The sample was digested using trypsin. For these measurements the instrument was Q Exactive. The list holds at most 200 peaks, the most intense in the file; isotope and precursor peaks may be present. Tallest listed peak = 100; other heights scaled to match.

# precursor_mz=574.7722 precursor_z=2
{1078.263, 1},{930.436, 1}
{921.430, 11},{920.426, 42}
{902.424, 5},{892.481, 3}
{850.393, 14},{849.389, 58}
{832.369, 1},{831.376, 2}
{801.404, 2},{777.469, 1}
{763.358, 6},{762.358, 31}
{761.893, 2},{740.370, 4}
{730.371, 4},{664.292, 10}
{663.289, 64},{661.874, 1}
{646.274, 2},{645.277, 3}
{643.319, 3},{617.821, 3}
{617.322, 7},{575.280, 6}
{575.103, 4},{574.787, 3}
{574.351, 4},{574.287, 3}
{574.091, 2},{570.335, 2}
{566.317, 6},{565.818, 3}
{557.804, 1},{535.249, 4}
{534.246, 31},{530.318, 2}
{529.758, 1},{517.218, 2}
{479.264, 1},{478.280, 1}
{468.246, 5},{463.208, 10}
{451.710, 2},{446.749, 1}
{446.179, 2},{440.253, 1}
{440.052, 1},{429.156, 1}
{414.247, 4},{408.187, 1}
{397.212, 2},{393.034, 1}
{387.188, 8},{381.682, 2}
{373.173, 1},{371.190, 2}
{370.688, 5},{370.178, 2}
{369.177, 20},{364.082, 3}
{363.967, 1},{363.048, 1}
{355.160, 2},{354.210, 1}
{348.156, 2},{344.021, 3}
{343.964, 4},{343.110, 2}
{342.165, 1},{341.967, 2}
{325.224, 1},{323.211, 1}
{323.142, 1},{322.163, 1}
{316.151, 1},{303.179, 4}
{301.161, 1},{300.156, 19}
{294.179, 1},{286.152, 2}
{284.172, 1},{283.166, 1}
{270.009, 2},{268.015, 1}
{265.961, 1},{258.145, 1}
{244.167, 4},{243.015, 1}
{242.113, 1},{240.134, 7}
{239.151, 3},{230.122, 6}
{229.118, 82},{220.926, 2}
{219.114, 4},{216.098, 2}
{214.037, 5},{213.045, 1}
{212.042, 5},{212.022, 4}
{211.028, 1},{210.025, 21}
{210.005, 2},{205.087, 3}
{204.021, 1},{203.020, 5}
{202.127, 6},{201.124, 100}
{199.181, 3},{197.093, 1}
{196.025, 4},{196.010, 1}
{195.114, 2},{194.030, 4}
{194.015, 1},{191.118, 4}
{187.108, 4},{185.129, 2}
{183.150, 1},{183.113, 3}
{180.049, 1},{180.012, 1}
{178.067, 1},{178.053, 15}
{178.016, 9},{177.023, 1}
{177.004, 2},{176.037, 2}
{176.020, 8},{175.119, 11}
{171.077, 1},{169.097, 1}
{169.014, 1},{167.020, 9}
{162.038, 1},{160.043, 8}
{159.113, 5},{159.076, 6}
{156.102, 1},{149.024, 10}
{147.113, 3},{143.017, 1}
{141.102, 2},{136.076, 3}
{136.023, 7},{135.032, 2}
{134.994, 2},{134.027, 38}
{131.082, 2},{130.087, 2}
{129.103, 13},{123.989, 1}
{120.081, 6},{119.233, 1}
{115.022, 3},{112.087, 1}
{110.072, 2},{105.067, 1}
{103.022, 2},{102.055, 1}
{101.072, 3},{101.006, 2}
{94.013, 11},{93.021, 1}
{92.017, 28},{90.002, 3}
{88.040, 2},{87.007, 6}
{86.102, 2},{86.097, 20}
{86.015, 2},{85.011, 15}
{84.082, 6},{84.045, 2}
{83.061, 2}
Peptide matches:
1. DLASVEAC[Carbamidomethyl]QR, 0.99
Mods: carbamidomethylation on C8; Chemical formula: C45H77N15O18S; Monoisotopic mass: 1147.5292 Da; Mass error: +0.6 ppm; Explained intensity: 58%; Backbone bonds with an ion: 8 of 9; Order not fixed by the main ion series: D1-L2
Fragment ions: 175.119 (y_1) | 303.179 (y_2) | 463.208 (y_3) | 534.246 (y_4) | 663.289 (y_5) | 762.358 (y_6) | 381.682 (y_6++) | 849.389 (y_7) | 920.426 (y_8) | 229.118 (b_2) | 300.156 (b_3) | 387.188 (b_4) | 286.152 (y_2-NH3) | 446.179 (y_3-NH3) | 517.218 (y_4-NH3) | 645.277 (y_5-H2O) | 323.142 (y_5-H2O++) | 373.173 (y_6-NH3++) | 831.376 (y_7-H2O) | 902.424 (y_8-H2O) | 451.710 (y_8-H2O++) | 369.177 (b_4-H2O) | 468.246 (b_5-H2O) | 88.040 (a_1) | 201.124 (a_2) | 131.082 (internal AS-CO) | 159.076 (internal AS) | 159.113 (internal SV-CO) | 169.097 (internal SV-H2O) | 185.129 (internal LA) | 187.108 (internal SV) | 240.134 (internal ASV-H2O) | 258.145 (internal ASV) | 316.151 (internal SVE) | 84.045 (immonium E-H2O) | 86.097 (immonium L/I) | 101.072 (immonium Q) | 102.055 (immonium E) | 112.087 (immonium R-NH3) | 202.127 (a_2 M+1) | 230.122 (b_2 M+1) | 301.161 (b_3 M+1) | 370.178 (b_4-H2O M+1) | 535.249 (y_4 M+1) | 664.292 (y_5 M+1) | 763.358 (y_6 M+1) | 850.393 (y_7 M+1) | 921.430 (y_8 M+1)